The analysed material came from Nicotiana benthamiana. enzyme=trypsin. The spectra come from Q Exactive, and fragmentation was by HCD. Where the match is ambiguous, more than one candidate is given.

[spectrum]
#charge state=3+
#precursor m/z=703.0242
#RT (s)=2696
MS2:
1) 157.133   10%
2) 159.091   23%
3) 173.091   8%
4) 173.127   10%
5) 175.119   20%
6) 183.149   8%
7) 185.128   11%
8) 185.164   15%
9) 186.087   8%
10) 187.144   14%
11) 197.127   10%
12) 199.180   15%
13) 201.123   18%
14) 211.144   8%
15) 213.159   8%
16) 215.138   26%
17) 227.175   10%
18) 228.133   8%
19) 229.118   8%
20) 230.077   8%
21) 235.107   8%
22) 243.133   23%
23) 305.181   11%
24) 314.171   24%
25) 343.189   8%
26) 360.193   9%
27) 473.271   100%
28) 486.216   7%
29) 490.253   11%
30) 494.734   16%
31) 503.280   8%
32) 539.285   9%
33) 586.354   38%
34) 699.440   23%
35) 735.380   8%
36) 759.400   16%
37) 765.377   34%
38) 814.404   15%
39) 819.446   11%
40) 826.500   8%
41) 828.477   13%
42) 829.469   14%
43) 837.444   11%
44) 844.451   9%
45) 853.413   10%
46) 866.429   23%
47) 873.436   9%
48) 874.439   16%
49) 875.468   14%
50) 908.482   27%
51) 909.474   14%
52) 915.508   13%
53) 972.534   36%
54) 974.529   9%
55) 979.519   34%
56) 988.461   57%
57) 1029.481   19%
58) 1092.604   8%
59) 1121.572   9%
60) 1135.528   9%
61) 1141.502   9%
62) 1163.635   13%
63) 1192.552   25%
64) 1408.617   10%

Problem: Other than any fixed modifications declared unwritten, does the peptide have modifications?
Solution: No modifications to list.

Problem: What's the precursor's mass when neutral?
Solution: By the relation M = (m/z − 1.00728) × 3, M is 2106.051 Da.

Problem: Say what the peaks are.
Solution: imm(W) (159.091); int TA (173.091); int IP-CO (183.149); int AN (186.087); int II-CO (199.180); y2-NH3 (201.123); int IP (211.144); int EI-CO (215.138); int II (227.175); y5-H2O^2 (228.133); int ND (230.077); int EI (243.133); y3 (305.181); b2 (343.189); y5 (473.271); b8-NH3^2 (486.216); b3 (490.253); b8^2 (494.734); y6 (586.354); y7 (699.440); b6 (759.400); y8 (828.477); b15^2 (866.429); b7 (873.436); y17-NH3^2 (874.439); y9 (915.508); y10 (972.534); b8 (988.461); b9 (1135.528); b10 (1192.552); b12 (1408.617)

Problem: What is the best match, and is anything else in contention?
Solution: WRFPTANDFGSEIIPASAK
Probability correct: 99%

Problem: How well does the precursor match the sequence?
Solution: The mass error is -1.3 ppm, as the calculated m/z is 703.0251.

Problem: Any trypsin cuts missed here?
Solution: Yes: after R2 (1 in all).